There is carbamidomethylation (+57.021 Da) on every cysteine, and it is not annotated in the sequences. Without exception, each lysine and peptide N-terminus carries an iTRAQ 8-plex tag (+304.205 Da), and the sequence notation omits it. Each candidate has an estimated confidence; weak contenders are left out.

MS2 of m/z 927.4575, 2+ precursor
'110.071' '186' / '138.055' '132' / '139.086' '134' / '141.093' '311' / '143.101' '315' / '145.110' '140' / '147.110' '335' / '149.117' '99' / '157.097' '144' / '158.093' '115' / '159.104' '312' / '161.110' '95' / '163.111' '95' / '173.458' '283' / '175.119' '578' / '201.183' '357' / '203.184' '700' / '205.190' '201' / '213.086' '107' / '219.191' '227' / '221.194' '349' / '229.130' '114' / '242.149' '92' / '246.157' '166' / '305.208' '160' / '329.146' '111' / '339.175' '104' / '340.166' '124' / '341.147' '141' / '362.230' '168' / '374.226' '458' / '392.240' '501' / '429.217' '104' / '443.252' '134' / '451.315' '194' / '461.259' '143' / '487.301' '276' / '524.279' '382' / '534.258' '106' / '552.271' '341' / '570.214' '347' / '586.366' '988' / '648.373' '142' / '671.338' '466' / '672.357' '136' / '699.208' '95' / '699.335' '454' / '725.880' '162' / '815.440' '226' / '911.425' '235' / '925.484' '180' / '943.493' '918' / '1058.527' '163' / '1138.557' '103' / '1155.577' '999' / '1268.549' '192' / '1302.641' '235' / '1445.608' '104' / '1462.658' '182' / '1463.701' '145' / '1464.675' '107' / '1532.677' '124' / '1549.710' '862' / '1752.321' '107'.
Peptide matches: {"SCFPDQNDVIQAR": "confident"}
Calculated mass: 1852.9045 Da | Error: -2.2 ppm | Precursor neutral mass: 1852.900 Da | Cleavage: one end was not made by the enzyme | Residues the ladder does not order: N7-D8, I10-Q11
Assigned peaks: 158.093 y1-NH3 | 175.119 y1 | 213.086 int. PD | 229.130 y2-NH3 | 242.149 int. IQ | 246.157 y2 | 329.146 int. NDV | 341.147 int. PDQ | 392.240 b1 | 487.301 y4 | 524.279 a2 | 534.258 b2-H2O | 552.271 b2 | 570.214 int. PDQND | 586.366 y5 | 671.338 a3 | 699.335 b3 | 815.440 y7 | 911.425 b5 | 925.484 y8-H2O | 943.493 y8 | 1058.527 y9 | 1138.557 y10-NH3 | 1155.577 y10 | 1268.549 b8 | 1302.641 y11 | 1462.658 y12 | 1463.701 b10-NH3

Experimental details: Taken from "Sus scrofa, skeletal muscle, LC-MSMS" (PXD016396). Biological source: Sus scrofa domesticus. Sample details: run type: fraction series; strain: Duroc x Landrace x Large White crossbred; material: longissimus dorsi skeletal muscle; multiplexed diets: control (1.31% lysine), lysine deficiency (0.83% lysine), lysine rescue, pooled reference; fraction: 12. Proteins were subjected to digestion with trypsin. How were the spectra acquired? On Orbitrap Fusion, using HCD.